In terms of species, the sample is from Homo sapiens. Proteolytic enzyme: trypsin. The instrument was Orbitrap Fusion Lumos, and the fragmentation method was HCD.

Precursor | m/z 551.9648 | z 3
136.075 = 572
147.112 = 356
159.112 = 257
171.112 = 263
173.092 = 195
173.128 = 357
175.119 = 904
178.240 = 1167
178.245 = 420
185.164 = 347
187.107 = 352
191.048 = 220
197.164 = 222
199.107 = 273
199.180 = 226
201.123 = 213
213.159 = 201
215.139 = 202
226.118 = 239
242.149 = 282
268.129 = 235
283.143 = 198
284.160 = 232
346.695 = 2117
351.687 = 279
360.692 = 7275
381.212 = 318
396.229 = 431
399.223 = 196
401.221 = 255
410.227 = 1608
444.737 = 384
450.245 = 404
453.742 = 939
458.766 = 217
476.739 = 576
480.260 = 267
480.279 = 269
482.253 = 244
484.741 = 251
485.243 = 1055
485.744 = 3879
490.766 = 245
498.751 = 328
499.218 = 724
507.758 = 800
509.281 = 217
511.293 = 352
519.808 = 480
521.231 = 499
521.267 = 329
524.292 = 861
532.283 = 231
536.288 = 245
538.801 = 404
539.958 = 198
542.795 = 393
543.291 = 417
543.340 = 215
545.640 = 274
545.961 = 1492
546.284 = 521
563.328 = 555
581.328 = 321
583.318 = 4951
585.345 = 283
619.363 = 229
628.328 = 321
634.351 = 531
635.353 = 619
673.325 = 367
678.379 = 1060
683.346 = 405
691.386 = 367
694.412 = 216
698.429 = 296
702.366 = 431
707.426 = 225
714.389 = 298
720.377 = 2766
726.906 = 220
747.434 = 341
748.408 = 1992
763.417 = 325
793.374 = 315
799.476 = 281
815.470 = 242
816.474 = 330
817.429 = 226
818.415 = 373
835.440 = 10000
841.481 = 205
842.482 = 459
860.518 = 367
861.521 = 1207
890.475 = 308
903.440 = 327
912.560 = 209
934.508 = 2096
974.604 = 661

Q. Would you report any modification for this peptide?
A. No modifications to list.

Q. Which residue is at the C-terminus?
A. R (arginine).

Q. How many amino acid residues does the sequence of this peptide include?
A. The peptide has 14 residues.

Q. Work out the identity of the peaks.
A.
  159.11 internal VS-CO
  171.11 internal PT-CO
  175.12 y1+
  187.11 internal VS
  199.11 internal PT
  242.15 internal QL
  351.69 b6-H2O++
  360.69 b6++
  401.22 b7-H2O++
  410.23 b7++
  444.74 b8-H2O++
  450.25 y3+
  453.74 b8++
  482.25 b9++
  536.29 y9++
  545.96 precursor-H2O+++
  546.28 b10++
  563.33 y4+
  583.32 b5+
  691.39 y5+
  702.37 b6-H2O+
  720.38 b6+
  748.41 y6+
  817.43 y7-H2O+
  818.42 y7-NH3+
  835.44 y7+
  934.51 y8+

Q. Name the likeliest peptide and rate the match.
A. RLPTDHVSGQLQFR (confident, 99%)

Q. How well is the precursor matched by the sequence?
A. The calculated m/z equals 551.9655; accordingly, the error equals -1.3 ppm.